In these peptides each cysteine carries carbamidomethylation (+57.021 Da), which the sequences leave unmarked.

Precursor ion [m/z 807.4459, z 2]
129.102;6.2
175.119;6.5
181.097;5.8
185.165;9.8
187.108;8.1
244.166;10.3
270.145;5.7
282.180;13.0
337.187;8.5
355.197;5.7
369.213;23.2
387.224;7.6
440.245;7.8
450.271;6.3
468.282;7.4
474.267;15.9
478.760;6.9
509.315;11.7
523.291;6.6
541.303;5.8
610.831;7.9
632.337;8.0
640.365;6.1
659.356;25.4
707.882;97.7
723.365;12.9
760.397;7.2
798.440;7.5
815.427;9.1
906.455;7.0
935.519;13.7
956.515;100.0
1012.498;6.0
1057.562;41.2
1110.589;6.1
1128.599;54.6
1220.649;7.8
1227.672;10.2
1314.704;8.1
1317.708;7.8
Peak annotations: 175.119: y1, 474.267: y4, 632.337: y6, 760.397: y7, 956.515: y9, 478.760: y9 2+, 1057.562: y10, 1128.599: y11, 1227.672: y12, 1314.704: y13, 187.108: b2, 387.224: b4, 1110.589: y11-H2O, 282.180: b3-H2O, 369.213: b4-H2O, 468.282: b5-H2O, 640.365: b7-H2O, 1220.649: b13-NH3, 798.440: precursor-H2O 2+, 270.145: internal ATP
Proposed peptide: VSLSVATPVQSAPTTR
Confidence: very strong, 99%
PTMs: none | Chemical formula: C69H120N20O24 | Calculated mass: 1612.8784 Da | Precursor mass error: -0.7 ppm | Cleavages seen: 10 of 15 | Neutral mass: 1612.877 Da | Order not fixed by the main ion series: V1-S2, P8-V9, S11-A12, P13-T15

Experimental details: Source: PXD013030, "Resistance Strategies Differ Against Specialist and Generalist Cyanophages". The sample: organism: Synechococcus; treatment: cyanophage infection. Protease for the digest: trypsin. How were the spectra acquired? On Q Exactive, using HCD.